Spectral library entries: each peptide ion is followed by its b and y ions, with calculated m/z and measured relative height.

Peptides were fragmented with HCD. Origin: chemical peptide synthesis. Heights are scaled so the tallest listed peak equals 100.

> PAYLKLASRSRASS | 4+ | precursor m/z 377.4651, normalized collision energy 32
MZ=106.050|INT=4 "y1"; MZ=169.097|INT=42 "b2"; MZ=193.082|INT=2 "y2"; MZ=264.119|INT=2 "y3"; MZ=287.173|INT=1 "b5++"; MZ=332.160|INT=42 "b3"; MZ=334.203|INT=1 "b9+++"; MZ=343.715|INT=1 "b6++";
MZ=354.872|INT=1 "y10+++"; MZ=375.696|INT=7 "y7++"; MZ=392.567|INT=2 "y11+++"; MZ=411.215|INT=66 "y8++"; MZ=420.220|INT=1 "y4"; MZ=445.245|INT=5 "b4"; MZ=446.921|INT=7 "y12+++"; MZ=467.757|INT=100 "y9++";
MZ=470.600|INT=8 "y13+++"; MZ=500.801|INT=1 "b9++"; MZ=507.252|INT=4 "y5"; MZ=531.804|INT=49 "y10++"; MZ=573.340|INT=2 "b5"; MZ=588.346|INT=46 "y11++"; MZ=669.878|INT=8 "y12++"; MZ=821.422|INT=1 "y8"

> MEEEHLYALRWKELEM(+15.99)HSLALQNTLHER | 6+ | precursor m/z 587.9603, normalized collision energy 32
MZ=175.119|INT=21 "y1"; MZ=221.114|INT=16 "y3++"; MZ=261.090|INT=16 "b2"; MZ=277.656|INT=8 "y4++"; MZ=304.162|INT=20 "y2"; MZ=328.180|INT=9 "y5++"; MZ=328.621|INT=4 "b5++"; MZ=385.201|INT=6 "y6++";
MZ=390.133|INT=2 "b3"; MZ=441.220|INT=100 "y3"; MZ=449.230|INT=5 "y7++"; MZ=473.588|INT=5 "y12+++"; MZ=505.773|INT=10 "y8++"; MZ=522.600|INT=3 "y13+++"; MZ=541.291|INT=17 "y9++"; MZ=554.305|INT=59 "y4";
MZ=597.833|INT=16 "y10++"; MZ=603.309|INT=2 "y15+++"; MZ=610.307|INT=3 "b14+++"; MZ=641.349|INT=17 "y11++"; MZ=653.321|INT=6 "b15+++"; MZ=655.352|INT=32 "y5"; MZ=656.234|INT=6 "b5"; MZ=709.879|INT=6 "y12++";
MZ=769.395|INT=44 "y6"; MZ=777.030|INT=6 "b18+++"; MZ=783.396|INT=5 "y13++"; MZ=814.724|INT=4 "b19+++"; MZ=838.403|INT=15 "b20+++"; MZ=864.455|INT=5 "y21+++"; MZ=876.098|INT=6 "b21+++"; MZ=897.454|INT=20 "y7";
MZ=1010.538|INT=5 "y8"; MZ=1081.575|INT=5 "y9"

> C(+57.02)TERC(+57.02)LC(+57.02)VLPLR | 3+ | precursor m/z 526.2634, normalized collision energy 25
MZ=175.119|INT=10 "y1"; MZ=193.132|INT=8 "y3++"; MZ=249.674|INT=9 "y4++"; MZ=262.086|INT=8 "b2"; MZ=274.118|INT=2 "b4++"; MZ=288.203|INT=2 "y2"; MZ=354.134|INT=14 "b5++"; MZ=379.223|INT=8 "y6++";
MZ=385.256|INT=100 "y3"; MZ=410.676|INT=12 "b6++"; MZ=435.765|INT=1 "y7++"; MZ=490.691|INT=56 "b7++"; MZ=498.340|INT=69 "y4"; MZ=540.225|INT=25 "b8++"; MZ=547.229|INT=3 "b4"; MZ=593.831|INT=10 "y9++";
MZ=596.767|INT=5 "b9++"; MZ=597.408|INT=63 "y5"; MZ=645.294|INT=1 "b10++"; MZ=658.352|INT=51 "y10++"; MZ=707.260|INT=12 "b5"; MZ=708.876|INT=17 "y11++"; MZ=757.439|INT=34 "y6"; MZ=820.344|INT=24 "b6";
MZ=870.523|INT=3 "y7"; MZ=980.375|INT=12 "b7"; MZ=1079.443|INT=15 "b8"

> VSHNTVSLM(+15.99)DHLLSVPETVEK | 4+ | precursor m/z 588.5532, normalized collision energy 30
MZ=147.113|INT=16 "y1"; MZ=187.108|INT=2 "b2"; MZ=276.155|INT=9 "y2"; MZ=319.666|INT=2 "b6++"; MZ=324.167|INT=9 "b3"; MZ=351.687|INT=100 "y6++"; MZ=375.224|INT=7 "y3"; MZ=438.210|INT=4 "b4";
MZ=476.271|INT=16 "y4"; MZ=539.257|INT=18 "b5"; MZ=582.966|INT=3 "b16+++"; MZ=605.314|INT=18 "y5"; MZ=619.285|INT=15 "b11++"; MZ=638.326|INT=9 "b6"; MZ=675.827|INT=23 "b12++"; MZ=702.367|INT=87 "y6";
MZ=725.358|INT=2 "b7"; MZ=732.369|INT=22 "b13++"; MZ=775.885|INT=40 "b14++"; MZ=825.419|INT=6 "b15++"; MZ=857.440|INT=12 "y15++"; MZ=888.467|INT=10 "y8"